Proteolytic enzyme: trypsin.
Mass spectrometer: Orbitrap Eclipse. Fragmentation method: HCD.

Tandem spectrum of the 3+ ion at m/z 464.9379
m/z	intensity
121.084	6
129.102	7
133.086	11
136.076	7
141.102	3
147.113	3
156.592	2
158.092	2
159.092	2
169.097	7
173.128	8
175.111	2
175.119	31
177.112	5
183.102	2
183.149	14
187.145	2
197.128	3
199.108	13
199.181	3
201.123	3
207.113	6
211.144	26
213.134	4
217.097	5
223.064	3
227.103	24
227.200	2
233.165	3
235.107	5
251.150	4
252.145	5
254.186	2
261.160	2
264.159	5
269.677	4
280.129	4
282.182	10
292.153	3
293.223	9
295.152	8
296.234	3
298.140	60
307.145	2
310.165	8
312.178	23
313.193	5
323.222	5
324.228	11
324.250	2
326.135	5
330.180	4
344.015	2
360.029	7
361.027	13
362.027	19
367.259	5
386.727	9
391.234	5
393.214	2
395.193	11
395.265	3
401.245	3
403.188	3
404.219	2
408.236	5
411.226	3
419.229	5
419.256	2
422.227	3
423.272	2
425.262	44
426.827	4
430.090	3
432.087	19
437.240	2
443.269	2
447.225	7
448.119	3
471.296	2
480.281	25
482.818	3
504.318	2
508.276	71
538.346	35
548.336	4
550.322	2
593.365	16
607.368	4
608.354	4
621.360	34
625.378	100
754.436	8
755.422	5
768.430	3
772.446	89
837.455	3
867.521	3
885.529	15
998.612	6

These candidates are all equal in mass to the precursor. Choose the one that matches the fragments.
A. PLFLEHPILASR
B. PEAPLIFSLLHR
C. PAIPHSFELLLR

Answer: B
Matched b and y ion counts: 3 for A, 21 for B and 3 for C.

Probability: 99%
Identified fragments: y5 = 625.378; y6 = 772.446; b5 = 508.276; b3 = 298.140; y3 = 425.262; y4 = 538.346; b6 = 621.360; y1 = 175.119; PL internal = 211.144; a5 = 480.281; b2 = 227.103; y2 = 312.178; a6 = 593.365; y7 = 885.529; PL-CO internal = 183.149; a2 = 199.108; PLI internal = 324.228; b4 = 395.193; APL internal = 282.182; y6++ = 386.727; y2-NH3 = 295.152; SL-CO internal = 173.128; y6-H2O = 754.436; AP internal = 169.097; y8 = 998.612; FS-CO internal = 207.113; y6-NH3 = 755.422; y5++ = 313.193; FS-H2O internal = 217.097; FS internal = 235.107; y3-NH3 = 408.236; y4++ = 269.677; y5-NH3 = 608.354; y3++ = 213.134; LH internal = 251.150; y9++ = 548.336; b3-H2O = 280.129; y5-H2O = 607.368; EAPL internal = 411.226; AP-CO internal = 141.102; APLI internal = 395.265; b7 = 768.430; y7-H2O = 867.521; SL internal = 201.123; b8-H2O = 837.455; y2++ = 156.592; y1-NH3 = 158.092; PLIF internal = 471.296; y4-NH3++ = 261.160; y7++ = 443.269